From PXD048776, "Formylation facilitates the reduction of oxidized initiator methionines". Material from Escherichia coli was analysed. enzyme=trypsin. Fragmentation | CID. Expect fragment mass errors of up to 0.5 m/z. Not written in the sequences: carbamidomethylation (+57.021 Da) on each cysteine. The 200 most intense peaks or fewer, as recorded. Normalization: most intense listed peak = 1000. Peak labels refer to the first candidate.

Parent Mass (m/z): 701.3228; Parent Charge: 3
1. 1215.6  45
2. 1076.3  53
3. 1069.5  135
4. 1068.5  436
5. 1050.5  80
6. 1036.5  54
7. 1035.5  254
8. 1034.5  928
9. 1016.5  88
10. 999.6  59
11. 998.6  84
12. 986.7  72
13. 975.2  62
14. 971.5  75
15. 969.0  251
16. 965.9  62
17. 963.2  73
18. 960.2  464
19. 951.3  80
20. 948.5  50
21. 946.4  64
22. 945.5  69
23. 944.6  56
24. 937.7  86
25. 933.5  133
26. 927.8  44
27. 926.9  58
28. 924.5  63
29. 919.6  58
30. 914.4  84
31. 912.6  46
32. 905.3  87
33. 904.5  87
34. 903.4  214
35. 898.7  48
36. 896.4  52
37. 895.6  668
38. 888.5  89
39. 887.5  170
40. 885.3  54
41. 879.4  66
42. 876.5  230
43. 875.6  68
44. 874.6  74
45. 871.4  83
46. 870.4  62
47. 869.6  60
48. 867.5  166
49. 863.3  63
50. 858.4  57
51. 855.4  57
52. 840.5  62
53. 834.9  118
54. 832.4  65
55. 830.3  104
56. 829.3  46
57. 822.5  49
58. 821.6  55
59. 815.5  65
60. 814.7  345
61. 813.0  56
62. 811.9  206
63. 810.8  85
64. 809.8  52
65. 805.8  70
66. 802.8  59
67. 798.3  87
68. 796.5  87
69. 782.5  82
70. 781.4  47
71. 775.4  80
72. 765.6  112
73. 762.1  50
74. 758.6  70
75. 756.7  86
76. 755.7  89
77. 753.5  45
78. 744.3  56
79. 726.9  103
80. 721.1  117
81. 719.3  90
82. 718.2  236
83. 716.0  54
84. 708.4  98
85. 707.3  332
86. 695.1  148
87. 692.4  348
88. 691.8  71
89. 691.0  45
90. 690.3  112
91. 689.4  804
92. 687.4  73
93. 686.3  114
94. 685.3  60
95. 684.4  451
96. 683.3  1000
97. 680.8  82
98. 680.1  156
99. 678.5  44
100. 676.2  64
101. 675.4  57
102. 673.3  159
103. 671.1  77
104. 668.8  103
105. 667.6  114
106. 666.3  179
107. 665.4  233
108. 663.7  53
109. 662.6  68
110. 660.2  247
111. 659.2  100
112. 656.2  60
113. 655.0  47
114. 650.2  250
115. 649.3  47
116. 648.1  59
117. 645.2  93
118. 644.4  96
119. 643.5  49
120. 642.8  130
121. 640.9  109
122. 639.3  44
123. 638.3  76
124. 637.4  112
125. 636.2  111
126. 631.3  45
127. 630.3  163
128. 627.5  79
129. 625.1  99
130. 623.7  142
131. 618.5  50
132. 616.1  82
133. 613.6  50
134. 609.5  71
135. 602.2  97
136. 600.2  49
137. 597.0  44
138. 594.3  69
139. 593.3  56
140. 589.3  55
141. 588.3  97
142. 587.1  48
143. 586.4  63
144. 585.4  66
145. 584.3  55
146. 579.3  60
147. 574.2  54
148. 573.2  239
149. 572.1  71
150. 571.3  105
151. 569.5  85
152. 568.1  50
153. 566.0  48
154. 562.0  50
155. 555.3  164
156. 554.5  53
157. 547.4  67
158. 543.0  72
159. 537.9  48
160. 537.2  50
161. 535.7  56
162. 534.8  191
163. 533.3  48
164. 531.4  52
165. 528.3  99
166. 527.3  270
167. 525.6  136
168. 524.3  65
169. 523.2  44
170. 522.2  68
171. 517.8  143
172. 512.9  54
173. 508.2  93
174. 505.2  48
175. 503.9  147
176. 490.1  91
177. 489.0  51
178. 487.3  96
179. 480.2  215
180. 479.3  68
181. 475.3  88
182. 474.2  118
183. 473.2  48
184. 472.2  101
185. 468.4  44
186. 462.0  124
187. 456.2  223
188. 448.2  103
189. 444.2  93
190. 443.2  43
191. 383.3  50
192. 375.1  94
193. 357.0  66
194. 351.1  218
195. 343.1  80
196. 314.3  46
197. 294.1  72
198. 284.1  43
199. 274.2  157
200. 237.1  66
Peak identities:
mz,ion
237.1,y2 +AM[Oxidation]
294.1,y3 +G
351.1,y4 +G
480.2,y5 +E
650.2,y7 +GL
707.3,y8 +G
971.5,y10 +TY
1068.5,y11 +P
375.1,b3 +TLC
474.2,b4 +V
573.2,b5 +V
830.3,b7 +QE
887.5,b8 +G
1034.5,b9 +F
726.9,b13++
811.9,b15++ +GL
876.5,b16++ +E
933.5,b18++ +GG
969.0,b19++ +A
456.2,b4-H2O
555.3,b5-H2O
683.3,b6-H2O
1016.5,b9-H2O
689.4,b12-H2O++
960.2,b19-H2O++
673.3,a6
574.2,b5 isotope
684.4,b6-H2O isotope
708.4,y8 isotope
888.5,b8 isotope
1035.5,b9 isotope
1069.5,y11 isotope
Peptide candidates:
- TLCVVQEGFPTYGGLEGGAM[Oxidation] [secure]
Molecular formula: C91H140N22O31S2; Explained intensity: 36%; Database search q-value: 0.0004; Protein's organism: Escherichia coli; Measured neutral mass: 2100.947 Da; Termini: one end was not made by the enzyme